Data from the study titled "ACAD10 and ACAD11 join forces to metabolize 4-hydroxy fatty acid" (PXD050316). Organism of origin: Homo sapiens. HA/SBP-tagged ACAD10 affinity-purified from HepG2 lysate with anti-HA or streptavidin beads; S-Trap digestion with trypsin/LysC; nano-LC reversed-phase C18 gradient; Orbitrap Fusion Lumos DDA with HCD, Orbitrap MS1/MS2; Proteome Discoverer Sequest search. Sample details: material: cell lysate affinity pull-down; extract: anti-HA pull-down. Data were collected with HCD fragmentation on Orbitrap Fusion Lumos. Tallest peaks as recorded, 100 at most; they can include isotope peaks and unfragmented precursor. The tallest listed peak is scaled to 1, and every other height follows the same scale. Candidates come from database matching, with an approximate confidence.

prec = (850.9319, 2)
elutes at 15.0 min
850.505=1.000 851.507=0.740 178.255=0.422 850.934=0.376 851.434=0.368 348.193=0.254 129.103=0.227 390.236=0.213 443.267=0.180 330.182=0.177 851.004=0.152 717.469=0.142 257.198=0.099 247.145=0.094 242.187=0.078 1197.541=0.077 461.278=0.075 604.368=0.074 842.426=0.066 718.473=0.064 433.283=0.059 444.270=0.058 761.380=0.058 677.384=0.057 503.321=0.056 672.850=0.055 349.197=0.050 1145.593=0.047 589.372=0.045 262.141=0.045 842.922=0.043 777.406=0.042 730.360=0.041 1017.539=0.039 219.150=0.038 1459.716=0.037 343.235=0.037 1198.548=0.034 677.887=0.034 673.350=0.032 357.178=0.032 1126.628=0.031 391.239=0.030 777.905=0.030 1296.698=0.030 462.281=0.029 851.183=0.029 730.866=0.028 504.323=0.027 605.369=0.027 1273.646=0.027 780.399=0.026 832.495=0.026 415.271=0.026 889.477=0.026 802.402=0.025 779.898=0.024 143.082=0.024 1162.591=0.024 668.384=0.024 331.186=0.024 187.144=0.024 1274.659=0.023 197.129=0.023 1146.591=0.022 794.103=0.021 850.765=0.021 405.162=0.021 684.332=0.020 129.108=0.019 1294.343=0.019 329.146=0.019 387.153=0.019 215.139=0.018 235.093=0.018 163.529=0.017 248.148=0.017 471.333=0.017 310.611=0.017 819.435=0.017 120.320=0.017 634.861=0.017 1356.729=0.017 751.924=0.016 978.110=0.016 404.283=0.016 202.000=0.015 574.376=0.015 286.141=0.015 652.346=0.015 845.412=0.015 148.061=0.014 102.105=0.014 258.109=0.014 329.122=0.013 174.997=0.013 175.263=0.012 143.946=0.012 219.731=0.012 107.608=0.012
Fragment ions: 143.082 -> b2, 148.061 -> y1, 357.178 -> b4, 387.153 -> y3-H2O, 405.162 -> y3, 672.850 -> y11++, 673.350 -> y11++ isotope, 684.332 -> b7, 730.360 -> y12++, 730.866 -> y12++ isotope, 761.380 -> y6, 777.406 -> b14++, 777.905 -> b14++ isotope, 779.898 -> y13++, 780.399 -> y13++ isotope, 842.426 -> parent-NH3++, 842.922 -> parent-NH3++ isotope, 850.934 -> parent++, 851.434 -> parent++ isotope, 889.477 -> y7, 1017.539 -> y8, 1145.593 -> y9, 1146.591 -> y9 isotope, 1273.646 -> y10, 1274.659 -> y10 isotope, 1296.698 -> b12, 1459.716 -> y12
Leading candidate: AAVDAQQQKRSIQEE
Confidence in the match: 99%
Modified residues: none; Molecular formula: C69H117N23O27; Monoisotopic mass: 1699.8489 Da; Matched intensity: 22%; Bond coverage: 10 of 14; Protein: Plectin (PLEC, Q15149); Position in protein: 1544-1558; Species: Homo sapiens; Neutral mass: 1699.849 Da; Order taken from the database: R10-I12, Q13-E14